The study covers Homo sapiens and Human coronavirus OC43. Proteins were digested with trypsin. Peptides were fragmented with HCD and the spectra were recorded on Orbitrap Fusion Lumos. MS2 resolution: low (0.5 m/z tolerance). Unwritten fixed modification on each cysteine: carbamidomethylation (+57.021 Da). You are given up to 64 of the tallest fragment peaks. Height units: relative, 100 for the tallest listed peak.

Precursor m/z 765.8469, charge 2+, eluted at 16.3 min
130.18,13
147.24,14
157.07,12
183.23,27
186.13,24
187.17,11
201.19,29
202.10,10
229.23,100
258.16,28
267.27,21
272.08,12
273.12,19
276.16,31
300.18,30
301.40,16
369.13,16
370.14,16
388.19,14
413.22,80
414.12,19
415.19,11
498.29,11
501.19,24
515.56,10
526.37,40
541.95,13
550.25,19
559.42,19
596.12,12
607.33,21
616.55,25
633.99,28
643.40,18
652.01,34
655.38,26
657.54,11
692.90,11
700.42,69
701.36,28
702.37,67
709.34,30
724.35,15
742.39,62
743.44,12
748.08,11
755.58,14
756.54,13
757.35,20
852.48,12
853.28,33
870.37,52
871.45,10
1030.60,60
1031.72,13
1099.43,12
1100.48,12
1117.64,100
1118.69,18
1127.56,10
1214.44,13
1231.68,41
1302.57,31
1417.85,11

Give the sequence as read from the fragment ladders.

From precursor m/z 765.8469 and charge 2+, the neutral mass comes to 1529.679 Da.

The y series goes from the C-terminus, and its starting value is water plus a proton (19.018):
y1 147.24: +128.22 = K/Q
y2 276.16: +128.92 = E
y3 413.22: +137.06 = H
y4 526.37: +113.15 = L/I
y5 655.38: +129.01 = E
y6 742.39: +87.01 = S
y7 870.37: +127.98 = K/Q
y8 1030.60: +160.23 = C(+57.02)
y9 1117.64: +87.04 = S
y10 1231.68: +114.04 = N
y11 1302.57: +70.89 = A
Spacing between the final y ion and MH+: 228.12 = maybe D + L/I, or E + V, or M + P, or N + N; order not shown

b ladder (N-terminus first), start = proton (1.007):
b2 229.23: +228.22 = maybe D + L/I, or E + V, or M + P, or N + N; order not shown
b3 300.18: +70.95 = A
b5 501.19: +201.01 = maybe N + S; order not shown

Sequence with mass gaps: (228.22 Da)ANSC(K/Q)SELHE(K/Q). L is written for L/I.

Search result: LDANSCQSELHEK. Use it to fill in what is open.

228.22 = LD (calculated 228.111)
Whole peptide: calculated 1529.678 Da, measured 1529.679.

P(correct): 0.99
Peak assignments:
147.24,y1
201.19,a2
229.23,b2
258.16,y2-H2O
276.16,y2
300.18,b3
413.22,y3
414.12,y3 isotope
501.19,b5
526.37,y4
559.42,y9^2+
616.55,y10^2+
652.01,y11^2+
655.38,y5
692.90,b12^2+
709.34,y12^2+
724.35,y6-H2O
742.39,y6
743.44,y6 isotope
852.48,y7-H2O
870.37,y7
871.45,y7 isotope
1030.60,y8
1031.72,y8 isotope
1117.64,y9
1118.69,y9 isotope
1231.68,y10
1302.57,y11